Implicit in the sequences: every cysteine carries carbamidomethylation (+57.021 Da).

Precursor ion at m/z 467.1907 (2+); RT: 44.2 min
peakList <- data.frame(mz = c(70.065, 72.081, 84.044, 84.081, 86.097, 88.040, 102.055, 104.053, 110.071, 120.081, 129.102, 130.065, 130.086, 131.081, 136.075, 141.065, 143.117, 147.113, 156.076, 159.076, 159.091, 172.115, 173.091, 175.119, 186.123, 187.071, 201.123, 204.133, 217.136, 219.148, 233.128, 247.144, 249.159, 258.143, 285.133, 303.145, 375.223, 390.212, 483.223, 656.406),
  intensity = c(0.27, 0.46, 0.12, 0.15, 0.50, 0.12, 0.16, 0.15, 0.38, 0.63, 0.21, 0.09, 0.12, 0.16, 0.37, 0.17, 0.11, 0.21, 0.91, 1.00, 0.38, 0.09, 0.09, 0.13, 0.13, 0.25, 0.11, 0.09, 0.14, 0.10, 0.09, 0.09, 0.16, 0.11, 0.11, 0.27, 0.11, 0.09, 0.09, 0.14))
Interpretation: DAEEWFH
Reliability: 80%
Peak identities:
159.076: a2
156.076: y1
120.081: imm. F
159.091: imm. W
110.071: imm. H
303.145: y2
187.071: b2
102.055: imm. E
88.040: a1
84.044: imm. E-H2O
285.133: y2-H2O

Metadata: Biological source: Homo sapiens. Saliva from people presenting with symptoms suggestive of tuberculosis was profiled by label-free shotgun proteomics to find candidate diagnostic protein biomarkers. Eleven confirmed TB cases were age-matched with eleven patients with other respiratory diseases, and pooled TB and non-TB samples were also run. Enzyme used for proteolysis: trypsin. The mass spectrometer used was Q Exactive, with HCD as the fragmentation method.